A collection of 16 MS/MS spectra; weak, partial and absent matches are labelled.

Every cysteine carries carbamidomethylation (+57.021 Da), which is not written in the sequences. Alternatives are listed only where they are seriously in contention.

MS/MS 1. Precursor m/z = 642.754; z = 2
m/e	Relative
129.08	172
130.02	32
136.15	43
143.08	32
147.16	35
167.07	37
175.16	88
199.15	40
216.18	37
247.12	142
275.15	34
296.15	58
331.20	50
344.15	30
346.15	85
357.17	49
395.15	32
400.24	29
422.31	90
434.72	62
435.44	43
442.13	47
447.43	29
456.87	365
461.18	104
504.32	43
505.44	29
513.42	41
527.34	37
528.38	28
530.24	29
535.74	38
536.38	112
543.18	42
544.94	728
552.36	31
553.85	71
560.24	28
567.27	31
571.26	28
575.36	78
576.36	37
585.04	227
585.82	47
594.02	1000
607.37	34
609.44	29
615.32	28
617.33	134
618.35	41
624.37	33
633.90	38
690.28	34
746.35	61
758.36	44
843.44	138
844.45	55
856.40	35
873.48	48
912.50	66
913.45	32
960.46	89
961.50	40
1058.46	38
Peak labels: 175.16 -> y1; 435.44 -> y3; 216.18 -> b2; 331.20 -> b3; 504.32 -> y4-98; 575.36 -> y5-98; 856.40 -> y7-98; 1058.46 -> y9-98; 199.15 -> b2-17; 400.24 -> b4-98; 585.04 -> b6-98 or y4-17; 594.02 -> p-98^2+; 576.36 -> y5-98 isotope
Likeliest peptide: KSDS[+79.9663]NAS[+79.9663]FLR
Probability correct: 98%

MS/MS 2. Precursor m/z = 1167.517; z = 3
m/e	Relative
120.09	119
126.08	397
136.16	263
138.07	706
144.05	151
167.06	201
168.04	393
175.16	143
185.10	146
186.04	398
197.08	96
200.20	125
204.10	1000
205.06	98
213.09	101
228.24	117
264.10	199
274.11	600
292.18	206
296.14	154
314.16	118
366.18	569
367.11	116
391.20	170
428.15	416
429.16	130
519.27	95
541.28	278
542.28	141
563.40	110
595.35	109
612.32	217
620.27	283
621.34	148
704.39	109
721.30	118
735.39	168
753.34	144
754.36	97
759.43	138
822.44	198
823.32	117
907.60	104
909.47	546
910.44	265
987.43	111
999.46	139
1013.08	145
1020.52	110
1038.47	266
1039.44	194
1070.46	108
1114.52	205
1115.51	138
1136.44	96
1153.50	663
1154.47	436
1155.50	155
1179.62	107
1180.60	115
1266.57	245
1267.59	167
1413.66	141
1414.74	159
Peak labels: no ion series assigned
Likeliest peptide: unidentified

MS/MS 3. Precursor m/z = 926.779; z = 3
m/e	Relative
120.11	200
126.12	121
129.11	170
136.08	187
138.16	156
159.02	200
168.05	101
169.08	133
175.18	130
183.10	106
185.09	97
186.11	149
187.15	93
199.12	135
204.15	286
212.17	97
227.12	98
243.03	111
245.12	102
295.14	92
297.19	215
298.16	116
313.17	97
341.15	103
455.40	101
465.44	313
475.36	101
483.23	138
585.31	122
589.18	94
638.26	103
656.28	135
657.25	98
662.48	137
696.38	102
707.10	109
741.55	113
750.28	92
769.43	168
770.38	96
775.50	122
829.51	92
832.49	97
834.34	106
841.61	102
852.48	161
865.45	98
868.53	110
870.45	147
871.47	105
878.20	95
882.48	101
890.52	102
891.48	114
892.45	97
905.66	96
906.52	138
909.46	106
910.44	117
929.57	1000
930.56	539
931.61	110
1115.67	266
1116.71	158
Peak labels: 175.18 -> y1; 662.48 -> y5; 775.50 -> y6; 832.49 -> y7; 929.57 -> y8; 465.44 -> y8^2+; 1115.67 -> y9; 585.31 -> b6-18; 769.43 -> b8-18; 870.45 -> b9-18; 770.38 -> b8-18 isotope; 871.47 -> b9-18 isotope; 930.56 -> y8 isotope; 1116.71 -> y9 isotope
Likeliest peptide: TGSLDEALTPNTS[+79.9663]PAQWPGITCLIR
Probability correct: 50%
Other possibilities: TGSLDEALT[+79.9663]PNTSPAQWPGITCLIR [20%]; TGSLDEALTPNT[+79.9663]SPAQWPGITCLIR [10%]; TGS[+79.9663]LDEALTPNTSPAQWPGITCLIR [5%]

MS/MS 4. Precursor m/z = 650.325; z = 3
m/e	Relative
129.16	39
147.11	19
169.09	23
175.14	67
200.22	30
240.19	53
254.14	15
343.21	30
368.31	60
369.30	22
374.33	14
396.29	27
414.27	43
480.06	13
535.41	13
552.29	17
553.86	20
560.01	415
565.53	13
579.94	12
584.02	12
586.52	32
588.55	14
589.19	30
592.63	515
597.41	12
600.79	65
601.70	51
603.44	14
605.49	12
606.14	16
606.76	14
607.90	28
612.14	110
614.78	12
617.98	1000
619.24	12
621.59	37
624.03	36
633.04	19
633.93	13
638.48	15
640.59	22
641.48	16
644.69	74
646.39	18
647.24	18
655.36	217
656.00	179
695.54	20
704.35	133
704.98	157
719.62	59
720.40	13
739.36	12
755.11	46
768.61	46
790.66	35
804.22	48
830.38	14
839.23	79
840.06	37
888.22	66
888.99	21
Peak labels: 656.00 -> y12^2+; 704.35 -> y13^2+; 768.61 -> y14^2+; 804.22 -> y15^2+; 343.21 -> b4; 414.27 -> b5; 655.36 -> y13-98^2+; 719.62 -> y14-98^2+; 755.11 -> y15-98^2+; 790.66 -> y16-98^2+; 396.29 -> b5-18; 592.63 -> y17^3+ or b18^3+; 617.98 -> p-98^3+
Likeliest peptide: SSPAAKPGSTPSRPSS[+79.9663]AKR
Probability correct: 40%
Other possibilities: SSPAAKPGSTPS[+79.9663]RPSSAKR [20%]; SSPAAKPGSTPSRPS[+79.9663]SAKR [20%]; SSPAAKPGST[+79.9663]PSRPSSAKR [15%]

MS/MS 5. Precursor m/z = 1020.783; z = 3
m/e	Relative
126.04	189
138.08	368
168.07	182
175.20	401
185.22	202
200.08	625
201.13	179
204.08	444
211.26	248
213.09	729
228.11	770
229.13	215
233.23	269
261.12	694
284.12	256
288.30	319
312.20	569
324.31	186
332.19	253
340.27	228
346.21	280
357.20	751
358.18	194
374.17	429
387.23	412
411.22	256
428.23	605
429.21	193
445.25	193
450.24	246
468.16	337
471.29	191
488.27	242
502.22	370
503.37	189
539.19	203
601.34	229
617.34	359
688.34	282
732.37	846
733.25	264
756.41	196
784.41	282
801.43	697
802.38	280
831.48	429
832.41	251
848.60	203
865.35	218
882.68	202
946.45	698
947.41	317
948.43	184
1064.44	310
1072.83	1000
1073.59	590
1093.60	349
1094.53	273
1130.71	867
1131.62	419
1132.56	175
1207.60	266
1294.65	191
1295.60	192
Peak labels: 175.20 -> y1; 288.30 -> y2; 387.23 -> y3; 502.22 -> y4; 617.34 -> y5; 732.37 -> y6; 831.48 -> y7; 946.45 -> y8; 1093.60 -> y9; 1207.60 -> y10; 1294.65 -> y11; 1130.71 -> y20^2+; 228.11 -> b2; 357.20 -> b3; 428.23 -> b4; 688.34 -> b6; 801.43 -> b7; 882.68 -> y16-98^2+; 340.27 -> b3-17; 411.22 -> b4-17; 200.08 -> a2; 784.41 -> b7-17 or b15-98^2+; 358.18 -> b3 isotope; 429.21 -> b4 isotope; 733.25 -> y6 isotope; 802.38 -> b7 isotope; 832.41 -> y7 isotope; 947.41 -> y8 isotope; 1295.60 -> y11 isotope
Likeliest peptide: NLEAPYIPDVSS[+79.9663]PSDTSNFDVDDDVLR
Probability correct: 45%
Other possibilities: NLEAPYIPDVSSPSDT[+79.9663]SNFDVDDDVLR [20%]; NLEAPYIPDVSSPS[+79.9663]DTSNFDVDDDVLR [15%]; NLEAPYIPDVS[+79.9663]SPSDTSNFDVDDDVLR [10%]

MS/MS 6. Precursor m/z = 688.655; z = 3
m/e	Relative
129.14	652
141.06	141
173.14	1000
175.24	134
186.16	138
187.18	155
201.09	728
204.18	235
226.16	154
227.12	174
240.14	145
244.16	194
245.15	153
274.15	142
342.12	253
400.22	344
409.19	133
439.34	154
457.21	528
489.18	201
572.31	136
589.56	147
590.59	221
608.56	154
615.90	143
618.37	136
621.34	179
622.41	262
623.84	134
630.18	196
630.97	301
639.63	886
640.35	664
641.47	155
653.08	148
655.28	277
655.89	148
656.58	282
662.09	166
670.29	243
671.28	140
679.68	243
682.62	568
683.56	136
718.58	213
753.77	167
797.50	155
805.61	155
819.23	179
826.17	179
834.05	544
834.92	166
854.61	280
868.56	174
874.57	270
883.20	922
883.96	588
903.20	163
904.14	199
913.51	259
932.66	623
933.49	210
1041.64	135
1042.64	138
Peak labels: 175.24 -> y1; 400.22 -> y3; 718.58 -> y13^2+; 753.77 -> y14^2+; 797.50 -> y15^2+; 826.17 -> y16^2+; 854.61 -> y17^2+; 883.20 -> y18^2+; 932.66 -> y19^2+; 201.09 -> b2; 572.31 -> b14^2+; 805.61 -> y17-98^2+; 834.05 -> y18-98^2+; 173.14 -> a2
Likeliest peptide: TVVGGGSAAGEGEARPST[+79.9663]PQR
Probability correct: 70%
Other possibilities: TVVGGGSAAGEGEARPS[+79.9663]TPQR [30%]

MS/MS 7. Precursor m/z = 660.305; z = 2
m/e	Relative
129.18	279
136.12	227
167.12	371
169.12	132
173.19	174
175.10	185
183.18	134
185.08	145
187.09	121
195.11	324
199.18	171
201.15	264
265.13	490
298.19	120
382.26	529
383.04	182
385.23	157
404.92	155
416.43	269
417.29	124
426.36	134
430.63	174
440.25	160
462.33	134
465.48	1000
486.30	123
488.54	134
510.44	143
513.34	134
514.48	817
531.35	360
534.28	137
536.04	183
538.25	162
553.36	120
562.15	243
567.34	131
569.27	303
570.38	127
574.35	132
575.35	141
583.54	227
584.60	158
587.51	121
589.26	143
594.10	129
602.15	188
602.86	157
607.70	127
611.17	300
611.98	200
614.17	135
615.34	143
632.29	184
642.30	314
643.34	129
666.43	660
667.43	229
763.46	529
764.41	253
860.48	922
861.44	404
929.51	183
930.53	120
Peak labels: 175.10 -> y1; 385.23 -> y3; 569.27 -> y5; 666.43 -> y6; 763.46 -> y7; 382.26 -> y7^2+; 514.48 -> y9^2+; 929.51 -> y9-98; 265.13 -> a2; 465.48 -> y9-98^2+ or y8^2+; 611.17 -> p-98^2+; 136.12 -> immonium Y; 570.38 -> y5 isotope; 667.43 -> y6 isotope; 764.41 -> y7 isotope
Likeliest peptide: EYPS[+79.9663]PPPSPLR
Probability correct: 95%

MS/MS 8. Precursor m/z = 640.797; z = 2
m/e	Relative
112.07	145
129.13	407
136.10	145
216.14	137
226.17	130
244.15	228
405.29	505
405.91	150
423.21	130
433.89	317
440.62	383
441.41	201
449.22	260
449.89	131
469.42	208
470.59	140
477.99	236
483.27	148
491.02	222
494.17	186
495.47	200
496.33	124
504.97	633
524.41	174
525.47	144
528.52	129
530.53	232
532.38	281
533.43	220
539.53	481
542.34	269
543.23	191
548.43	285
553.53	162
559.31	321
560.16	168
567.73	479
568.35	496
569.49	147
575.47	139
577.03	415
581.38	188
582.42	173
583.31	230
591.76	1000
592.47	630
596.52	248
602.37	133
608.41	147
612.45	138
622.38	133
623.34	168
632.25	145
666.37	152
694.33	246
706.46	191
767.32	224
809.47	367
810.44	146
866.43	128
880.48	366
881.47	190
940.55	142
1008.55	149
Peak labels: 244.15 -> y2; 1008.55 -> y9; 504.97 -> y9^2+; 548.43 -> y10^2+; 577.03 -> y11^2+; 483.27 -> b5; 129.13 -> y1-18; 226.17 -> y2-18; 694.33 -> b7-18; 591.76 -> p-98^2+
Likeliest peptide: QGSLPQTSS[+79.9663]APK
Probability correct: 25%
Other possibilities: QGSLPQTS[+79.9663]SAPK [15%]; QGS[+79.9663]LPQTSSAPK [5%]

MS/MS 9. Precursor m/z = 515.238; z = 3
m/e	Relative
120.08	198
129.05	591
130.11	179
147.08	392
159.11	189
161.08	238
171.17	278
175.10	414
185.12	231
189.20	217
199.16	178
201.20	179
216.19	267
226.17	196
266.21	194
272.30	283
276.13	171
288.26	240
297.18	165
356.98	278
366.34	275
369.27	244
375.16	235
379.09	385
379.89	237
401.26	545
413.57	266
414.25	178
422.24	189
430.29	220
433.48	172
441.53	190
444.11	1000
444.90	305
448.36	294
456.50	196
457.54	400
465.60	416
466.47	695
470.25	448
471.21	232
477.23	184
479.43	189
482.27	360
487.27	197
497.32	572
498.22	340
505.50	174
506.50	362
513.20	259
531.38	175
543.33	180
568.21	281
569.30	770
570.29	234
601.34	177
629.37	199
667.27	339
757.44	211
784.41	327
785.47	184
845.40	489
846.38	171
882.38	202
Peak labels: 175.10 -> y1; 401.26 -> y3; 201.20 -> y3^2+; 568.21 -> y4; 667.27 -> y5; 882.38 -> y7; 189.20 -> b2; 276.13 -> b3; 470.25 -> y4-98; 569.30 -> y5-98; 629.37 -> y12-98^2+; 171.17 -> b2-18; 366.34 -> b8-18^2+; 161.08 -> a2; 375.16 -> b4 or b8^2+; 482.27 -> p-98^3+; 570.29 -> y5-98 isotope
Likeliest peptide: TSSVSSISQVS[+79.9663]PER
Probability correct: 99%

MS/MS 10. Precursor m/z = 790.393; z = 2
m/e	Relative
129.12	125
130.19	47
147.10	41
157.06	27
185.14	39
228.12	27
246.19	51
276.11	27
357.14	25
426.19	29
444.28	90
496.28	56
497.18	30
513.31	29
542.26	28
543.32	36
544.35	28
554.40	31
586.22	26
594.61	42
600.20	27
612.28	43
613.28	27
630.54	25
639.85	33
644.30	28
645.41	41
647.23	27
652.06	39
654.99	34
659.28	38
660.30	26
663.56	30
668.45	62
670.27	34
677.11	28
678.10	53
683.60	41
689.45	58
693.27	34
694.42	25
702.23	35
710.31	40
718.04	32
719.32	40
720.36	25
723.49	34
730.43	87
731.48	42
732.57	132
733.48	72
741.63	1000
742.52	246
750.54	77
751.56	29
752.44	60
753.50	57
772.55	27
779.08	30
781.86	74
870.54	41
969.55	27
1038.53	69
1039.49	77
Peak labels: 147.10 -> y1; 444.28 -> y4; 496.28 -> b4; 730.43 -> b6; 129.12 -> y1-18; 513.31 -> y5-98; 752.44 -> y8-98; 185.14 -> b2-18; 1038.53 -> b10-98; 741.63 -> p-98^2+; 731.48 -> b6 isotope
Likeliest peptide: TTHRPHPAAS[+79.9663]PSLK
Probability correct: 98%

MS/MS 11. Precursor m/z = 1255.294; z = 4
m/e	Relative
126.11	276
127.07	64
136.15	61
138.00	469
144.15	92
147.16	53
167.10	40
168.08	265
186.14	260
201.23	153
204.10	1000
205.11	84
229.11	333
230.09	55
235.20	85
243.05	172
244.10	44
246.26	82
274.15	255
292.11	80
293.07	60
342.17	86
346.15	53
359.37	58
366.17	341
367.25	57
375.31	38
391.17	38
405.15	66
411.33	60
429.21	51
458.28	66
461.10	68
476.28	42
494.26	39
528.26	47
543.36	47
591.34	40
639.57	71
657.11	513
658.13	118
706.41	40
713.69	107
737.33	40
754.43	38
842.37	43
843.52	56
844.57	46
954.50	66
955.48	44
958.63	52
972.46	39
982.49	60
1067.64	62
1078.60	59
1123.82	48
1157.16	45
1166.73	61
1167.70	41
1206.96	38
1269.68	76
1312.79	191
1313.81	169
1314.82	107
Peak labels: no ion series assigned
Likeliest peptide: unknown

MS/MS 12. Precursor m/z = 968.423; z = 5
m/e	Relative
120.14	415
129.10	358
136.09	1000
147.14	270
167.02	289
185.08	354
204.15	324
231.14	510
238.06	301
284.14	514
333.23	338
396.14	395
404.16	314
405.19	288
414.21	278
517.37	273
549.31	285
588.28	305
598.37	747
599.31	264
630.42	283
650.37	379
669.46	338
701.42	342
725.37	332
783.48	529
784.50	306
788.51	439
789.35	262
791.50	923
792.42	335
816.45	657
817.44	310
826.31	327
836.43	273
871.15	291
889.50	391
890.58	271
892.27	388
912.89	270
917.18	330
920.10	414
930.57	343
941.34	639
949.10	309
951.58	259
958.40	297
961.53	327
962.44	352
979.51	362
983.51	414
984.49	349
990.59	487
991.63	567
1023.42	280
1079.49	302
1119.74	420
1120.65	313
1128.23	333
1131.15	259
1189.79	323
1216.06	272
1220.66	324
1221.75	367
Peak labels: no ion series assigned
Likeliest peptide: unassigned

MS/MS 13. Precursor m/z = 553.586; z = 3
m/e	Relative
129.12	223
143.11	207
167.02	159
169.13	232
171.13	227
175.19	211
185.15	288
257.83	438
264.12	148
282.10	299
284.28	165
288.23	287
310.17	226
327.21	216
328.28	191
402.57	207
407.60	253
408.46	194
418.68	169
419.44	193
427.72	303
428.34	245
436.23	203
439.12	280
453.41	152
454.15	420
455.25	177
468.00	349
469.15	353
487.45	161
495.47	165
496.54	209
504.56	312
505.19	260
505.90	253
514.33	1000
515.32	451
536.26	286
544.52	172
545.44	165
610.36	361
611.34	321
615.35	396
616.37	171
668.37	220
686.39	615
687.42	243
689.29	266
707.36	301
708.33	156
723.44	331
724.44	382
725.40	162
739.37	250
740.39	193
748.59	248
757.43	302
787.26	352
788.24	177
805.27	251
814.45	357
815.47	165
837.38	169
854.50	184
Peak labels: no ion series assigned
Likeliest peptide: unassigned

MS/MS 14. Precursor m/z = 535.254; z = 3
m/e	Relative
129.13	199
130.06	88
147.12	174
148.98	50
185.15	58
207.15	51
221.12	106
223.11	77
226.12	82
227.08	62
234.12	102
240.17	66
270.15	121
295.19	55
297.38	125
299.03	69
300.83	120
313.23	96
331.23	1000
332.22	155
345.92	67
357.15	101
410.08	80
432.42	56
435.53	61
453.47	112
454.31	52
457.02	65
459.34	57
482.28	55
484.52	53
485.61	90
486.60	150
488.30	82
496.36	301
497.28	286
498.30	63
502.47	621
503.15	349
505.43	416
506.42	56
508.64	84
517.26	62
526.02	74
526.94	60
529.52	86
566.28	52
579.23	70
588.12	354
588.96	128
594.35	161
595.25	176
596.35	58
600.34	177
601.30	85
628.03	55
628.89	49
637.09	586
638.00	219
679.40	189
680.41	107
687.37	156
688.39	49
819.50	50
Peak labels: 147.12 -> y1; 234.12 -> y2; 185.15 -> b2; 313.23 -> b3; 485.61 -> b10^2+; 129.13 -> y1-18; 505.43 -> y10-98^2+; 295.19 -> b3-18; 637.09 -> b13-98^2+; 502.47 -> p-98^3+; 529.52 -> p-18^3+
Likeliest peptide: SPKPSANSVTS[+79.9663]PHSK
Probability correct: 85%
Other possibilities: SPKPSANSVT[+79.9663]SPHSK [10%]

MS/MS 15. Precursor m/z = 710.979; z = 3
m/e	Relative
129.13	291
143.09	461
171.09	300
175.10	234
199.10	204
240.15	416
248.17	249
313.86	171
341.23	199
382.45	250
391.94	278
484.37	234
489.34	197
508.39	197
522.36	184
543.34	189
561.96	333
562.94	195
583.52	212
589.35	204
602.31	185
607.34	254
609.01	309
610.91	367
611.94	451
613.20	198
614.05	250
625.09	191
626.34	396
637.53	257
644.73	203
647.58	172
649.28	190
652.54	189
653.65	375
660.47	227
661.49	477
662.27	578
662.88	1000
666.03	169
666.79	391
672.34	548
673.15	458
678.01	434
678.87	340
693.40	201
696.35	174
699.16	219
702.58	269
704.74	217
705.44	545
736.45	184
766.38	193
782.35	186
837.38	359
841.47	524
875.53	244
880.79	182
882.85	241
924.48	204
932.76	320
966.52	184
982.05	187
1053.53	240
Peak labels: 175.10 -> y1; 508.39 -> y4; 637.53 -> y5; 766.38 -> y6; 837.38 -> y7; 966.52 -> y8; 1053.53 -> y9; 313.86 -> b5^2+; 583.52 -> b10^2+; 841.47 -> y15-98^2+; 782.35 -> b7-98; 391.94 -> b7-98^2+; 699.16 -> b13-98^2+; 489.34 -> b4 or b8^2+; 626.34 -> b5 or y11^2+; 678.01 -> p-98^3+
Likeliest peptide: HTLHHSS[+79.9663]PTSEAEEFVSR
Probability correct: 75%
Other possibilities: HTLHHS[+79.9663]SPTSEAEEFVSR [15%]; HTLHHSSPT[+79.9663]SEAEEFVSR [5%]

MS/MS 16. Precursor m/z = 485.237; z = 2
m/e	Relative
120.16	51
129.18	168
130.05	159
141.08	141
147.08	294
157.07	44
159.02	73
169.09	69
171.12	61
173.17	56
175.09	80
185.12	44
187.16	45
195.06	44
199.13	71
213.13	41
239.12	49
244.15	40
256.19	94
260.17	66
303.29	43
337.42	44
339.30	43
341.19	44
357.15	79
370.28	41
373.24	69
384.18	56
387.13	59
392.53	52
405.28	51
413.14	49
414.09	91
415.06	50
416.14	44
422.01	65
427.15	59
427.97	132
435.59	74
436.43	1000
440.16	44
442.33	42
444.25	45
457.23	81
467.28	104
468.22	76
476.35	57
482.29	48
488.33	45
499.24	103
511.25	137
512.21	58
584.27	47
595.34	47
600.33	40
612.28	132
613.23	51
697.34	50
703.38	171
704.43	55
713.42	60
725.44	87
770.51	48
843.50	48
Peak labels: 147.08 -> y1; 373.24 -> y3; 159.02 -> b2; 129.18 -> y1-18; 584.27 -> y5-98; 713.42 -> y6-98; 141.08 -> b2-18; 499.24 -> b5-98; 612.28 -> b6-98; 725.44 -> b7-98; 436.43 -> p-98^2+; 613.23 -> b6-98 isotope
Likeliest peptide: ASET[+79.9663]QLLK
Probability correct: 90%
Other possibilities: AS[+79.9663]ETQLLK [10%]

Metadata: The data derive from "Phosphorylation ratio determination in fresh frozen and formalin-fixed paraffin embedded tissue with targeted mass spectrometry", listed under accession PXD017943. Sampled organism(s): Homo sapiens. Analysis was carried out on Orbitrap Fusion Lumos. Fragment masses are of low resolution, good to about 0.5 m/z.